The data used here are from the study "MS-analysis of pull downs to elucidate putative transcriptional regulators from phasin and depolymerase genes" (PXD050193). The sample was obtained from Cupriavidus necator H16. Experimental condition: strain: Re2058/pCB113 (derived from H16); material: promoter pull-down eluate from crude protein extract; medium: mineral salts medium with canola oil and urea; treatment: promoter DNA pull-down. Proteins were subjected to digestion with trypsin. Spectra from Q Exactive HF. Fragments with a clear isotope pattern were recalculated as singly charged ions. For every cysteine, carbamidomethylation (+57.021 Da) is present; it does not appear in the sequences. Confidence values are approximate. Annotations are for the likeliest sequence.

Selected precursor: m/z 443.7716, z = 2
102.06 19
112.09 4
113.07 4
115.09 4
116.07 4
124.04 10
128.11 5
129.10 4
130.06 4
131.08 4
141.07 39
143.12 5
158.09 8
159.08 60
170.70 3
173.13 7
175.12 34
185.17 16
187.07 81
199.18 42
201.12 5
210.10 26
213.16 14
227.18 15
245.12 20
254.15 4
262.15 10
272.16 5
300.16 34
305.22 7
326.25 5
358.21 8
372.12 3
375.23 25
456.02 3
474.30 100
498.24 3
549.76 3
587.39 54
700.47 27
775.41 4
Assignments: y1 (175.12), y2 (262.15), y3 (375.23), y4 (474.30), y5 (587.39), y6 (700.47), b2 (187.07), b3 (300.16), y1-NH3 (158.09), y2-NH3 (245.12), y3-NH3 (358.21), a2 (159.08), a3 (272.16), int(IS-CO) (173.13), int(IV-CO) (185.17), int(LI-CO) (199.18), int(IS) (201.12), int(IV) (213.16), int(LI) (227.18), int(LIV) (326.25), immonium E (102.06), immonium R-NH3 (112.09)
Interpretation: GELIVISR
Estimated probability: 99%
Chemical formula: C39H71N11O12; Calculated mass: 885.5284 Da; Intensity explained: 81%; Cleavages seen: 6 of 7; Protein match: DNA-directed RNA polymerase subunit beta' (rpoC, Q0K607); Neutral mass: 885.529 Da